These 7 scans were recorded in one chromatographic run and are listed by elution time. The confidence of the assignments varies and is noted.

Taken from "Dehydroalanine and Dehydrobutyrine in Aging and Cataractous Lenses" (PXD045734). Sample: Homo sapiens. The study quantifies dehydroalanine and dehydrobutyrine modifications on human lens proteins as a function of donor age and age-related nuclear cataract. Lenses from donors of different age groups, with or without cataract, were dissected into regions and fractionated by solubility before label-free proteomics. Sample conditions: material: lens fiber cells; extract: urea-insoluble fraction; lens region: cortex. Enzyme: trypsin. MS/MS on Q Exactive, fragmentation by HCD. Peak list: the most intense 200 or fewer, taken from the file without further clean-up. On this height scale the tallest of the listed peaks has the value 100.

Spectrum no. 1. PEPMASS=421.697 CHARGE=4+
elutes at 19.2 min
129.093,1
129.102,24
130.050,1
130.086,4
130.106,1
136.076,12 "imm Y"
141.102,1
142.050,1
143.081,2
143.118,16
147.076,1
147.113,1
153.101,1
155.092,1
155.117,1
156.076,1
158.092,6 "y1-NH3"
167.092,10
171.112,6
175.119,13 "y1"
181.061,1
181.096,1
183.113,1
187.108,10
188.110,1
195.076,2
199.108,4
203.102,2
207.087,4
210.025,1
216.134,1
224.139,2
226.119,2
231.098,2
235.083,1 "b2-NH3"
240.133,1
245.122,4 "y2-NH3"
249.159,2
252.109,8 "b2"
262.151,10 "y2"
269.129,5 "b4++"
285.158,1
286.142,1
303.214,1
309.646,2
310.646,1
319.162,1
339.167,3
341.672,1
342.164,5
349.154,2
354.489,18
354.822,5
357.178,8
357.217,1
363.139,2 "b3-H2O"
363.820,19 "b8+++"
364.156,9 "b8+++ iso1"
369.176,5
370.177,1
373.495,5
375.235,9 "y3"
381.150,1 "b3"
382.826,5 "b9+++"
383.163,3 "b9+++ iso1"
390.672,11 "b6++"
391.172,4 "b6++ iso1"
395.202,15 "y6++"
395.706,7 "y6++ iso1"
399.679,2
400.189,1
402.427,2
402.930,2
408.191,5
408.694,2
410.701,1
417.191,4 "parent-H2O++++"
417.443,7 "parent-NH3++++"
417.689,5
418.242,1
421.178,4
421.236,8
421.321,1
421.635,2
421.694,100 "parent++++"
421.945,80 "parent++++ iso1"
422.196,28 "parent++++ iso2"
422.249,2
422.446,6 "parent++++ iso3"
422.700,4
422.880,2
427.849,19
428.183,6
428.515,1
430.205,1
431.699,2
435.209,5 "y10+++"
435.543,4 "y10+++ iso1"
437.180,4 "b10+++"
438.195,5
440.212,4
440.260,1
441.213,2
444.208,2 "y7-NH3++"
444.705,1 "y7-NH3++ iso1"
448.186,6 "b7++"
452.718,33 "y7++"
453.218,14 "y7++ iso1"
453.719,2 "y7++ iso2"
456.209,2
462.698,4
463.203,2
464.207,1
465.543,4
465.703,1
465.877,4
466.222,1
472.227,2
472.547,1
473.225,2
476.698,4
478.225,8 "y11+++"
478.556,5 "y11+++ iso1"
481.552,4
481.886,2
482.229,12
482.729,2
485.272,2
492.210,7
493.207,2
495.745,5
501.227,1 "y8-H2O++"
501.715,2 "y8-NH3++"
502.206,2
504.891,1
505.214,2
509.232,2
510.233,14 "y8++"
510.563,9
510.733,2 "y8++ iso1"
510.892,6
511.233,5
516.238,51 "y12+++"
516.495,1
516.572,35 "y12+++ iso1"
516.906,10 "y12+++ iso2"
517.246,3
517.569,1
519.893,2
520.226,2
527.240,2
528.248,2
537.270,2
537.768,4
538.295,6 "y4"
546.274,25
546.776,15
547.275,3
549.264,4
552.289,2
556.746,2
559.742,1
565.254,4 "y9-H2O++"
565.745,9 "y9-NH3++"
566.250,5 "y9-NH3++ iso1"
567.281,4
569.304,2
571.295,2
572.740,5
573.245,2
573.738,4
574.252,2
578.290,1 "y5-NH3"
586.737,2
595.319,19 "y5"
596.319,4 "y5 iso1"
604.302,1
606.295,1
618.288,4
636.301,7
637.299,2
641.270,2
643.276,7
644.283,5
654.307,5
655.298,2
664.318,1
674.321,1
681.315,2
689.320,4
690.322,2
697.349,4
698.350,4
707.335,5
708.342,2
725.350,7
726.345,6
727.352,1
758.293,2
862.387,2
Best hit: HNERQDDH(+57.02)GYISR [75%]; alternatively none of these [25%]
Observed mass: 1682.759 Da

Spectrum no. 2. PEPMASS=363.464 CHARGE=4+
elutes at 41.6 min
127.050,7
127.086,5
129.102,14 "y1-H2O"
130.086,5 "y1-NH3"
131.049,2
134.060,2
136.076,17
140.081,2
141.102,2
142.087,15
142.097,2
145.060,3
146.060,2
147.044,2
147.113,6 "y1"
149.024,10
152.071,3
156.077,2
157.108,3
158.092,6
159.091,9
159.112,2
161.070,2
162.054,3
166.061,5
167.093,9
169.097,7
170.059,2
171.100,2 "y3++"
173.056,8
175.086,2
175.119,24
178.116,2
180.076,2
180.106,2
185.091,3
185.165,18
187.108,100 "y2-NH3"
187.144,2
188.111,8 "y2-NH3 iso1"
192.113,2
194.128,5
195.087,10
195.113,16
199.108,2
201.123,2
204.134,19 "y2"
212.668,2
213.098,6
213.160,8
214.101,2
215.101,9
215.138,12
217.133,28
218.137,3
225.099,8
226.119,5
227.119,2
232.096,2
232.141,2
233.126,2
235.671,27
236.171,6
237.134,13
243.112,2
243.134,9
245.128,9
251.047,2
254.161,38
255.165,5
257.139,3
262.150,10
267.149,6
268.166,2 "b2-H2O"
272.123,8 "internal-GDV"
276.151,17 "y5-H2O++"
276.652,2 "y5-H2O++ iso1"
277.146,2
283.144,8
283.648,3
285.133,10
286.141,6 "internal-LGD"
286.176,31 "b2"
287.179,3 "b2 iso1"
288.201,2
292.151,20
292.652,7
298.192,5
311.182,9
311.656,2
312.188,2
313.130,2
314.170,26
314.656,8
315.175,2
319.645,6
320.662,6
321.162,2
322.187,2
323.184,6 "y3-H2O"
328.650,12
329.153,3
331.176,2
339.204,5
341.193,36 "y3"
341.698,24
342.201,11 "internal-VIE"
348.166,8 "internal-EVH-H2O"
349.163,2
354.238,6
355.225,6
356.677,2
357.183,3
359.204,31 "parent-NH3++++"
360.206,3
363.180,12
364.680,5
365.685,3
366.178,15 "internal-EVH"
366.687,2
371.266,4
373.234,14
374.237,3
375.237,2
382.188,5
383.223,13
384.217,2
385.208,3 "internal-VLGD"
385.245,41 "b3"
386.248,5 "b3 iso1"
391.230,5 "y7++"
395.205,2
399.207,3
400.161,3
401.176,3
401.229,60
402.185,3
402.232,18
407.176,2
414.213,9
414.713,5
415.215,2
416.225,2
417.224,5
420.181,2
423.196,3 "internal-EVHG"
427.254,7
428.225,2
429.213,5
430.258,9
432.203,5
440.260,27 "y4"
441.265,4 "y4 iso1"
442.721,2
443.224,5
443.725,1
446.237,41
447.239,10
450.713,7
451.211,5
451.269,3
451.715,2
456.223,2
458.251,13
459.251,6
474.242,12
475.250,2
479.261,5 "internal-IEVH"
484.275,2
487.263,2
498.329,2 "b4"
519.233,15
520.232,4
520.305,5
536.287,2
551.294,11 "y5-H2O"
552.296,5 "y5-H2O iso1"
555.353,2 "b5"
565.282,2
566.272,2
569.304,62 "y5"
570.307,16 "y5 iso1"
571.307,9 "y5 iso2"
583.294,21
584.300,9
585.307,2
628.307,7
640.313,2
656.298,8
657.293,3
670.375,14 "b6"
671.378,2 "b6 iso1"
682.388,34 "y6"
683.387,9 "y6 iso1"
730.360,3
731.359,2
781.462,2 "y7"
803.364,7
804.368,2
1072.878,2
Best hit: VK(+58.01)VLGDVIEVHGK [70%]; alternatively none of these [30%]
Observed mass: 1449.827 Da

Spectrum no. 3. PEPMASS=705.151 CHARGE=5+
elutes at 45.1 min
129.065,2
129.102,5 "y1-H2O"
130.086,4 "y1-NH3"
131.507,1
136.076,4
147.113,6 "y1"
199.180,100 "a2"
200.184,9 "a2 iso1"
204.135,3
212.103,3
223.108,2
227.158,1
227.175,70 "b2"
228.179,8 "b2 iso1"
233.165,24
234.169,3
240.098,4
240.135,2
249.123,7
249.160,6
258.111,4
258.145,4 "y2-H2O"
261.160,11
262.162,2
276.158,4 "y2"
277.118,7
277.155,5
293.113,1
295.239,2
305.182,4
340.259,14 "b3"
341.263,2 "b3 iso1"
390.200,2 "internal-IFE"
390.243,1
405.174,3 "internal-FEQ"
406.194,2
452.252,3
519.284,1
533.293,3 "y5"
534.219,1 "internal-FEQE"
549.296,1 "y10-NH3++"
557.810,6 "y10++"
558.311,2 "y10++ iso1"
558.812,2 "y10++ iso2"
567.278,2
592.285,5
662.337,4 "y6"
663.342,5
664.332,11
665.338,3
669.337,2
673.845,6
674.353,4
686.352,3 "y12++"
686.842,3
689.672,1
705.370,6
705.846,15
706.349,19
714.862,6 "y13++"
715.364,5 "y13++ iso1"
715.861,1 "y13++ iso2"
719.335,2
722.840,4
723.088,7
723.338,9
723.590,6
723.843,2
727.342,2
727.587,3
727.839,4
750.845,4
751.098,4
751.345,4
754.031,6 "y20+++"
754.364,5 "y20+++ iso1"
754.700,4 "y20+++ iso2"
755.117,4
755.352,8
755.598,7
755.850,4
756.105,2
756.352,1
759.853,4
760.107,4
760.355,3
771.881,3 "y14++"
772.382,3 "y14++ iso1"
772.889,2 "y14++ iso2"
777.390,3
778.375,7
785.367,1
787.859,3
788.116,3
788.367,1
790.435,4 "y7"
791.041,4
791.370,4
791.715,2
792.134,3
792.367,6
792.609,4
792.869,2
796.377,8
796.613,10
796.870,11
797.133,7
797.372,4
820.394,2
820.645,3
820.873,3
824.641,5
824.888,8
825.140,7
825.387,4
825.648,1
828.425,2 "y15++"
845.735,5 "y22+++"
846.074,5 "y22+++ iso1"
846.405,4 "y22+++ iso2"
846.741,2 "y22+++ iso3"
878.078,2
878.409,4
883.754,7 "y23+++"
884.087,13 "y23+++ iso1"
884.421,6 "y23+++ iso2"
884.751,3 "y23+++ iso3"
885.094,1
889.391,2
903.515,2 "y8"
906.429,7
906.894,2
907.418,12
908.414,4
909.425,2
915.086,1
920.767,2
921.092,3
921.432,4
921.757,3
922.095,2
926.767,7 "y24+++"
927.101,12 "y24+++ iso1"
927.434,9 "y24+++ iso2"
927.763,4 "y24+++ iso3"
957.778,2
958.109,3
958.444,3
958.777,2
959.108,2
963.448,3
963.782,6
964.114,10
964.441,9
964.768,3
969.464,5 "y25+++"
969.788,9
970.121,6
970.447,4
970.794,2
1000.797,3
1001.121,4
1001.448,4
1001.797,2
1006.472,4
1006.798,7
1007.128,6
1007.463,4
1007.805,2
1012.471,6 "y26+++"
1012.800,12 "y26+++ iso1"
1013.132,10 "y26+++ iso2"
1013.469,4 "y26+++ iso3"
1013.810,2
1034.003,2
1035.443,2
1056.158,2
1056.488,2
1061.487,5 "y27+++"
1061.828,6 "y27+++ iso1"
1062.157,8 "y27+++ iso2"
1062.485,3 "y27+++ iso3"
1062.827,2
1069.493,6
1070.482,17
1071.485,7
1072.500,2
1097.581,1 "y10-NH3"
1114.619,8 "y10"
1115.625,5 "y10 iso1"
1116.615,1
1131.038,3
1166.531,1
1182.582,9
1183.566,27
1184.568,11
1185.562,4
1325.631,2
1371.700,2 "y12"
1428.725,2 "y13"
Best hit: IIIFEQENFQGHSH(+57.02)ELNGPC(+57.02)PNLKETGVEK [25%]; alternatively IIIFEQENFQGH(+57.02)SHELNGPC(+57.02)PNLKETGVEK [25%]; alternatively IIIFE(+57.02)QENFQGHSHELNGPC(+57.02)PNLKETGVEK [5%]; alternatively IIIFEQE(+57.02)NFQGHSHELNGPC(+57.02)PNLKETGVEK [5%]; alternatively none of these [40%]
The site of the modification is ambiguous.
Observed mass: 3520.719 Da

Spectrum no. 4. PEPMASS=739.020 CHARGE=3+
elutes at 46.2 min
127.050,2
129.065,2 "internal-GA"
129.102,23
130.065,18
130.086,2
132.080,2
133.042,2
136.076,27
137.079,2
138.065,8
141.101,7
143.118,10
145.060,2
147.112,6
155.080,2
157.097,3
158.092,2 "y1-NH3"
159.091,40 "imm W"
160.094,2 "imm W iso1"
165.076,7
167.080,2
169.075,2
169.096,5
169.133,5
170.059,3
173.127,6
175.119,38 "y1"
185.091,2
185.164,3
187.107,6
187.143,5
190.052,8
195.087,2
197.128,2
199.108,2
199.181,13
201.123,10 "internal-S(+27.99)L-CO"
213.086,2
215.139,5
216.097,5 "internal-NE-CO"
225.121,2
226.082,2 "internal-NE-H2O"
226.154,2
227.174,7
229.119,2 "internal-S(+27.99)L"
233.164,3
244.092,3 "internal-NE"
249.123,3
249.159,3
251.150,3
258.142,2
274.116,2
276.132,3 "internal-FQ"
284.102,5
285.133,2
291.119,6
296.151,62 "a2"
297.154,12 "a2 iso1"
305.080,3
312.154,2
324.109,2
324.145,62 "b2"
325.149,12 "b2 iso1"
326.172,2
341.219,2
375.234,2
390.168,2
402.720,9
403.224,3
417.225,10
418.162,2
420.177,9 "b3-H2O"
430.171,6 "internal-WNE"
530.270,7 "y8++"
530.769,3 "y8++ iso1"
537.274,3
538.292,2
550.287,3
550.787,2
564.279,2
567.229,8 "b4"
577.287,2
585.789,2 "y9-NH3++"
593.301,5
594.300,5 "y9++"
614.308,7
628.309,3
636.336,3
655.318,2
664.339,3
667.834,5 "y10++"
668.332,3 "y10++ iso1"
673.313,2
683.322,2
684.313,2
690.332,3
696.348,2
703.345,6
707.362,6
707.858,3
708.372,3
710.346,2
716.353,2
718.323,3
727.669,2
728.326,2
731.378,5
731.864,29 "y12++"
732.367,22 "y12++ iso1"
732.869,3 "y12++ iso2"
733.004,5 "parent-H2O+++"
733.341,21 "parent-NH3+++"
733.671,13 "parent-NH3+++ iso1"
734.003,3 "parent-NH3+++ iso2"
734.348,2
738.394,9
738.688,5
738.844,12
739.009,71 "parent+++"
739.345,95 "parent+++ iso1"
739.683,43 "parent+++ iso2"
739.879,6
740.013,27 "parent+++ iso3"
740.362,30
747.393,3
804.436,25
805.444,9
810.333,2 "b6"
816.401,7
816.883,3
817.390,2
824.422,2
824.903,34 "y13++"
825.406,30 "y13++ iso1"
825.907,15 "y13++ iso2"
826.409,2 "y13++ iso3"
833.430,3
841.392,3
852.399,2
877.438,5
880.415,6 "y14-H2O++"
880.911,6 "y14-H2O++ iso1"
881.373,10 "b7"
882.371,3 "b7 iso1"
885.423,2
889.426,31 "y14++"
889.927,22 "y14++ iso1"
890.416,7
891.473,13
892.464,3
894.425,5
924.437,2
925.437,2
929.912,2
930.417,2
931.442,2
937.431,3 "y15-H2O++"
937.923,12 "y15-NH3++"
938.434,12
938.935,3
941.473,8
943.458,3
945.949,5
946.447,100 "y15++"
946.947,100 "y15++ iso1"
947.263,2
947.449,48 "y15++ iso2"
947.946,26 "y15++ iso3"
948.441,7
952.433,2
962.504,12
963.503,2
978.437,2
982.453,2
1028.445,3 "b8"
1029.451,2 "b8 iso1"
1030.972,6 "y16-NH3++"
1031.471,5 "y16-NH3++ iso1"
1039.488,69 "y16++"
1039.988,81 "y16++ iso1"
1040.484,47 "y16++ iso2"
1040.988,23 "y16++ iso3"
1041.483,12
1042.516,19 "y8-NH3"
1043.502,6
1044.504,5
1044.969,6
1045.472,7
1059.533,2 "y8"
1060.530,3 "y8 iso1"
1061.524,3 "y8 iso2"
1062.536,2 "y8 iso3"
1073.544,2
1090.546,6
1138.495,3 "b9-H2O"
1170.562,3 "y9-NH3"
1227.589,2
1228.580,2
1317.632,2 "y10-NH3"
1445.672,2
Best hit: HWNEWGAFQPQM(+15.99)QS(+27.99)LRR [75%]; alternatively HWNEWGAFQP(+15.99)QMQS(+27.99)LRR [5%]; alternatively none of these [20%]
The site of the modification is ambiguous.
Observed mass: 2214.038 Da

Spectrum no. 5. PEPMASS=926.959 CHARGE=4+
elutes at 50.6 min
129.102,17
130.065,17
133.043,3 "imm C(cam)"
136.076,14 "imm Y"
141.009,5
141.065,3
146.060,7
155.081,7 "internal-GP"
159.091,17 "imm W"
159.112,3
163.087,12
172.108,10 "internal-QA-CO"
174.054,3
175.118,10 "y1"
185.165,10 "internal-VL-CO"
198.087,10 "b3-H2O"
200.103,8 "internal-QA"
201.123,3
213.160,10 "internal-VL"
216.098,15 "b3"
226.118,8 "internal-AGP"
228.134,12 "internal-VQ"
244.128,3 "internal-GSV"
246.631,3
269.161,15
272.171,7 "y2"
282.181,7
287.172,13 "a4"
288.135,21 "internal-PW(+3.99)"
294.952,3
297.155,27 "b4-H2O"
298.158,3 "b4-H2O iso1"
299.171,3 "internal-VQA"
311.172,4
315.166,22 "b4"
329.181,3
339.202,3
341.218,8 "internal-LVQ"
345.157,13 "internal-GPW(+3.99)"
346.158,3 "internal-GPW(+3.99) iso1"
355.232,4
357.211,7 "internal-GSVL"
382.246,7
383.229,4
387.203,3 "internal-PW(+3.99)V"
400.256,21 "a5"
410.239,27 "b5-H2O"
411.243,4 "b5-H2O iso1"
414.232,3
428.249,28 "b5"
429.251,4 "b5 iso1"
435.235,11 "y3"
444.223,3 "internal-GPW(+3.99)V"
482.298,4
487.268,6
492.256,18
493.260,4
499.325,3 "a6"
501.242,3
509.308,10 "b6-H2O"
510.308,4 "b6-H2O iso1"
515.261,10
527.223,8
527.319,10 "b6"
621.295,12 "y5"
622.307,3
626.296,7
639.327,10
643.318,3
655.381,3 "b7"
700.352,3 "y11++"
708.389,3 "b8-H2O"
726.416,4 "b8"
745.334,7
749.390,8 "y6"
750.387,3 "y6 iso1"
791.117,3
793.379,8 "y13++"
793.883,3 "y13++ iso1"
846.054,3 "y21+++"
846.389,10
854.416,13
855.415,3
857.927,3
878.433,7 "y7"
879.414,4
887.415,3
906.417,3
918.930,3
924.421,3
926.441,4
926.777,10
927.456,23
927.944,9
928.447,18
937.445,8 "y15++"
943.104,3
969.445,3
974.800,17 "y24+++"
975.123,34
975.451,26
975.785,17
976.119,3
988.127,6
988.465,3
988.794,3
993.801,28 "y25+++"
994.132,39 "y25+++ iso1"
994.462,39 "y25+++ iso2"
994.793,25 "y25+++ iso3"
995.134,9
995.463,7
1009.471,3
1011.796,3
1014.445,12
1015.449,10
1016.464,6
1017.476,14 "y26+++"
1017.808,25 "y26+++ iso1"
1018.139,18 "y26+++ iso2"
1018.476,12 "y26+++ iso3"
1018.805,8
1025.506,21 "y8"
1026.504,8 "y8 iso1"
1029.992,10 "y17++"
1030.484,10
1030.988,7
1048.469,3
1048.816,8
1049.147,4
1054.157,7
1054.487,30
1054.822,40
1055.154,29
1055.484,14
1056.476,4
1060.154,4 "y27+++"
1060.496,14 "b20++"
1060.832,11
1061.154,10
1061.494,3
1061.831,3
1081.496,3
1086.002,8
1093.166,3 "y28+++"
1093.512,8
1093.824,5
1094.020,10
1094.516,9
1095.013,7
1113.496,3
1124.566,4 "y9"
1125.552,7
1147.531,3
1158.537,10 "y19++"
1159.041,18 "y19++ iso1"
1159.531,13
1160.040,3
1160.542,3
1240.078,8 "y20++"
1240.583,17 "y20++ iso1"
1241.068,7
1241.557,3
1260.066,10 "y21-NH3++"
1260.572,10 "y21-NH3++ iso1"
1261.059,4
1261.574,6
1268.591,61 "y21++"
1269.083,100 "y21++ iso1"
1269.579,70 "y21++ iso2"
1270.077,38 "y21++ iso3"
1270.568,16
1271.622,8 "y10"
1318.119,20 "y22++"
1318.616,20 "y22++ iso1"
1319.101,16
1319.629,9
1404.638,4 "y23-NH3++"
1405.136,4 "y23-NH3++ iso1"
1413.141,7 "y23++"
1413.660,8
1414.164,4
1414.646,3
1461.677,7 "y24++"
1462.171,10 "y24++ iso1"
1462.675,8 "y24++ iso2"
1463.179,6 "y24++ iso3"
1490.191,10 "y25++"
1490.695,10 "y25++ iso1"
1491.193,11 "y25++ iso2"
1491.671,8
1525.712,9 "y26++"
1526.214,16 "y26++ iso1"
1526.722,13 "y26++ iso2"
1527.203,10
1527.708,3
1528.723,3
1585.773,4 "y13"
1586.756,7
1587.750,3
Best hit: AGSVLVQAGPW(+3.99)VGYEQANC(+57.02)KGEQFVFEKGEYPR [90%]
Species: Homo sapiens; Observed mass: 3703.807 Da

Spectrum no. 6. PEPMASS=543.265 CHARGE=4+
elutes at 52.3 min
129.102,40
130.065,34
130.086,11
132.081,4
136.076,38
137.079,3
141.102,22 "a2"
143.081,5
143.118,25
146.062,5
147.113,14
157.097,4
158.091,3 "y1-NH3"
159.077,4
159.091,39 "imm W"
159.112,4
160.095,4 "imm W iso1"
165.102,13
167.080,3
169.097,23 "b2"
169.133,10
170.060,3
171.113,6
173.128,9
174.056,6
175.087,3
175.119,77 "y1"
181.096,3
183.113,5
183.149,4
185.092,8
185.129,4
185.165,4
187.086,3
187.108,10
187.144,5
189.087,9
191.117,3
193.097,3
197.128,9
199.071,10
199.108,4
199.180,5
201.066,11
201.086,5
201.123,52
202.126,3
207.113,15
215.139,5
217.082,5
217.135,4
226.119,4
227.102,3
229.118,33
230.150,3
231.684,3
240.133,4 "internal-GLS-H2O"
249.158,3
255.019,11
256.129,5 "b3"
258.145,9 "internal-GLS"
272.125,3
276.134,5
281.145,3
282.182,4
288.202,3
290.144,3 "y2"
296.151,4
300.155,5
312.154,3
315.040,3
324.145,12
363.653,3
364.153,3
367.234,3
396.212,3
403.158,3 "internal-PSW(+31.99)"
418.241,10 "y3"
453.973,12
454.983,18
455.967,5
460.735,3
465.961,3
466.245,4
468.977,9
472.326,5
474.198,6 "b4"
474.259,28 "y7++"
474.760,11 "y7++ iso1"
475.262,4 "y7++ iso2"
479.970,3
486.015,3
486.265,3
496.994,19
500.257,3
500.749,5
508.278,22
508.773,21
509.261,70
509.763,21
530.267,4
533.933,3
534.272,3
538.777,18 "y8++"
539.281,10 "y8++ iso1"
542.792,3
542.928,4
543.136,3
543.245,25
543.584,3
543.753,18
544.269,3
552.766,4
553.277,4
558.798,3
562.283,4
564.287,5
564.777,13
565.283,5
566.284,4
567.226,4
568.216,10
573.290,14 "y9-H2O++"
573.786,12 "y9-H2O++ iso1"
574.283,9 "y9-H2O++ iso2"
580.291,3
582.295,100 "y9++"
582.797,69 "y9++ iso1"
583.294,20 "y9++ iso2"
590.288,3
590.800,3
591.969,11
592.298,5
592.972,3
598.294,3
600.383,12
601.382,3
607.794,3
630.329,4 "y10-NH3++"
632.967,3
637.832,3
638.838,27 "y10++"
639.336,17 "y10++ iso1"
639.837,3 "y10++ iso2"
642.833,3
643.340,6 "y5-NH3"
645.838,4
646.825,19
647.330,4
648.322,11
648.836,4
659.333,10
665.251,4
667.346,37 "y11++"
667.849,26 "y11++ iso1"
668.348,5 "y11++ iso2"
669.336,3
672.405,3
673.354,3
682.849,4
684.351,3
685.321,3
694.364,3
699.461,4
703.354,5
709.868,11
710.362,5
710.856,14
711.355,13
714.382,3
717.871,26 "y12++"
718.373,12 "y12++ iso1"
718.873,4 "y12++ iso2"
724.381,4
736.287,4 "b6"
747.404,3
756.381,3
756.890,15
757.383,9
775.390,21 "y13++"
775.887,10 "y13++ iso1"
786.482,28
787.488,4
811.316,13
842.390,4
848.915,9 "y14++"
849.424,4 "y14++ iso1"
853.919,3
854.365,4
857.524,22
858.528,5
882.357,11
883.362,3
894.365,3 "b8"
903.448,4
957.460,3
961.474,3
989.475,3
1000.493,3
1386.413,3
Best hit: APSW(+31.99)FDTGLSEMRLEKDR [90%]
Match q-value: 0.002; Species: Homo sapiens; Observed mass: 2169.031 Da

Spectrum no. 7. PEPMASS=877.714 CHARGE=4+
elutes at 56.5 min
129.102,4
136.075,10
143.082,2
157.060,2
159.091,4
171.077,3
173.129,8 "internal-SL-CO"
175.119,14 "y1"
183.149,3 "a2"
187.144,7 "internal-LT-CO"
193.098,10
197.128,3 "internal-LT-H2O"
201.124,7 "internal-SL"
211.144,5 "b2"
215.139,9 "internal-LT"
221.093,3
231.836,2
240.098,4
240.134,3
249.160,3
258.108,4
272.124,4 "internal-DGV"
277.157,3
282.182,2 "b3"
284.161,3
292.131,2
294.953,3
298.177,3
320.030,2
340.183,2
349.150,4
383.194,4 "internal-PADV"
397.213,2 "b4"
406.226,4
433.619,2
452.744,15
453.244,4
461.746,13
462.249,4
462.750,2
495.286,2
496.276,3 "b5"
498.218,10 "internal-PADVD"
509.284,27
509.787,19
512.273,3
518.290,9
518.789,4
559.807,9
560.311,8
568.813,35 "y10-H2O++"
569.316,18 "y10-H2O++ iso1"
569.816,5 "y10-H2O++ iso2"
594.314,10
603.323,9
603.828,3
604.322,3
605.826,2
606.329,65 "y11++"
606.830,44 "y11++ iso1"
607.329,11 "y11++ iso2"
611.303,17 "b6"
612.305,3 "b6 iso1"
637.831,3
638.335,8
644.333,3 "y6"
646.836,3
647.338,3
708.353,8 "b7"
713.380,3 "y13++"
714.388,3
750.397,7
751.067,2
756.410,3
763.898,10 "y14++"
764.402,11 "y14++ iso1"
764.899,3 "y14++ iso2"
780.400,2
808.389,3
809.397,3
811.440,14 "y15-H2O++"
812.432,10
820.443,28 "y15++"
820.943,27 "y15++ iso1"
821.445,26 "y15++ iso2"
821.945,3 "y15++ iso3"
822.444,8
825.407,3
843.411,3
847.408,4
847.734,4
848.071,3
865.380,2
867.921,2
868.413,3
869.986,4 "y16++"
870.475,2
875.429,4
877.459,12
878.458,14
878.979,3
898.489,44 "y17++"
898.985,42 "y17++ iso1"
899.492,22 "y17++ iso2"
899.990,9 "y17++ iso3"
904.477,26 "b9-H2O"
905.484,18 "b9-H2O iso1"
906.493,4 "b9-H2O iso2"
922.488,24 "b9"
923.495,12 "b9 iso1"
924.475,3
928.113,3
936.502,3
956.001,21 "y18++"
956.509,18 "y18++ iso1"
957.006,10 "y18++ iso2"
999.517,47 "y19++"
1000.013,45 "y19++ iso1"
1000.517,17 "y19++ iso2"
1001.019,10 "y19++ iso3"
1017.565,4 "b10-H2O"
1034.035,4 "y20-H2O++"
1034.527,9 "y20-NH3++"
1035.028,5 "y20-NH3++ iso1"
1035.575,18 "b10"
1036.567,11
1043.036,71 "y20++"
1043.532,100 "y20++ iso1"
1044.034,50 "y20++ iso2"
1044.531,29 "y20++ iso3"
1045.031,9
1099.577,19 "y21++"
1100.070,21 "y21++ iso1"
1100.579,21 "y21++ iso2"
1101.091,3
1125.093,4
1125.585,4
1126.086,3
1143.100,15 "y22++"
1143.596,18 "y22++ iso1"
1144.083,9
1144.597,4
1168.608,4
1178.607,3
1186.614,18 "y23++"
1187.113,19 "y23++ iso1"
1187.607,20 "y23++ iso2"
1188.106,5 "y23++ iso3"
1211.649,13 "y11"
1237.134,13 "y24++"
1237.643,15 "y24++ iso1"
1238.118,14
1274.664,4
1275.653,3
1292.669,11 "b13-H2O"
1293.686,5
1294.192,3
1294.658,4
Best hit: IPADVDPLTITSSLSSDGVLTVN(+0.98)GPRKQ(+0.98)VSGPER [90%]; alternatively PIADVDPLTITSSLSSDGVLTVN(+0.98)GPRKQ(+0.98)VSGPER [5%]
These differ by one swap of neighbours.
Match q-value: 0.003; Species: Homo sapiens; Observed mass: 3506.827 Da